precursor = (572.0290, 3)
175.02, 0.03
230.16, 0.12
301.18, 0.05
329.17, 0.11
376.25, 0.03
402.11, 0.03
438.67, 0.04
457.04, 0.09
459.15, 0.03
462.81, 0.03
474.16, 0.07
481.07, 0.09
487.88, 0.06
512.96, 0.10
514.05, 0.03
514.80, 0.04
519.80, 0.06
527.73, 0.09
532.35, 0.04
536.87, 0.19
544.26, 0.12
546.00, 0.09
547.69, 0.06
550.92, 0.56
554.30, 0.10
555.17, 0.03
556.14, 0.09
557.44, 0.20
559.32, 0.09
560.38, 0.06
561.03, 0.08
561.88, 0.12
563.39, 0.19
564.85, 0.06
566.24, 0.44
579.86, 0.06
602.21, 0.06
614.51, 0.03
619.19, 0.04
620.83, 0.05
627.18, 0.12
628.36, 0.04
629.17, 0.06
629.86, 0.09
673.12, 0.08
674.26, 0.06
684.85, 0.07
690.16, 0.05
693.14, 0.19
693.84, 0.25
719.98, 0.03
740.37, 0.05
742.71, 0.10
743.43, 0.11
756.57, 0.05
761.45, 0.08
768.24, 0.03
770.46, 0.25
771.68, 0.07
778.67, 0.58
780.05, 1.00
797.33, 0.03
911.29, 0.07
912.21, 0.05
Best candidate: [+229.1629]-VQVALGNIASK[+229.1629]R
Est. probability: 0.99
Precursor error: -0.9 ppm | Intensity explained: 30% | Protein match: Dynactin subunit 3 (Dctn3, Q9Z0Y1) | Location: 40-51 | Precursor neutral mass: 1713.065 Da
Ion assignments:
175.02, 0.03 = y(1)+
230.16, 0.12 = n/a
301.18, 0.05 = n/a
329.17, 0.11 = b(1)+
376.25, 0.03 = n/a
402.11, 0.03 = n/a
438.67, 0.04 = n/a
457.04, 0.09 = b(2)+
459.15, 0.03 = y(6)++
462.81, 0.03 = n/a
474.16, 0.07 = n/a
481.07, 0.09 = n/a
487.88, 0.06 = n/a
512.96, 0.10 = b(8)++
514.05, 0.03 = n/a
514.80, 0.04 = n/a
519.80, 0.06 = n/a
527.73, 0.09 = n/a
532.35, 0.04 = y(2)+
536.87, 0.19 = n/a
544.26, 0.12 = y(8)++
546.00, 0.09 = n/a
547.69, 0.06 = n/a
550.92, 0.56 = n/a
554.30, 0.10 = n/a
555.17, 0.03 = n/a
556.14, 0.09 = b(3)+
557.44, 0.20 = n/a
559.32, 0.09 = n/a
560.38, 0.06 = n/a
561.03, 0.08 = n/a
561.88, 0.12 = n/a
563.39, 0.19 = n/a
564.85, 0.06 = n/a
566.24, 0.44 = p-H2O+++
579.86, 0.06 = y(9)++
602.21, 0.06 = y(3)-NH3+
614.51, 0.03 = n/a
619.19, 0.04 = y(3)+
620.83, 0.05 = n/a
627.18, 0.12 = b(4)+
628.36, 0.04 = b(4)+ isotope
629.17, 0.06 = n/a
629.86, 0.09 = y(10)++
673.12, 0.08 = n/a
674.26, 0.06 = n/a
684.85, 0.07 = n/a
690.16, 0.05 = y(4)+
693.14, 0.19 = n/a
693.84, 0.25 = y(11)++
719.98, 0.03 = n/a
740.37, 0.05 = b(5)+
742.71, 0.10 = n/a
743.43, 0.11 = n/a
756.57, 0.05 = n/a
761.45, 0.08 = n/a
768.24, 0.03 = n/a
770.46, 0.25 = b(11)++
771.68, 0.07 = n/a
778.67, 0.58 = n/a
780.05, 1.00 = n/a
797.33, 0.03 = b(6)+
911.29, 0.07 = b(7)+
912.21, 0.05 = b(7)+ isotope

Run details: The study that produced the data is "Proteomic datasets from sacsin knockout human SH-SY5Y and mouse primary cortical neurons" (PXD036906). Origin (species): Mus musculus. Proteolysis was carried out with trypsin. Spectra were acquired by CID fragmentation. Expect fragment mass errors of up to 0.5 m/z.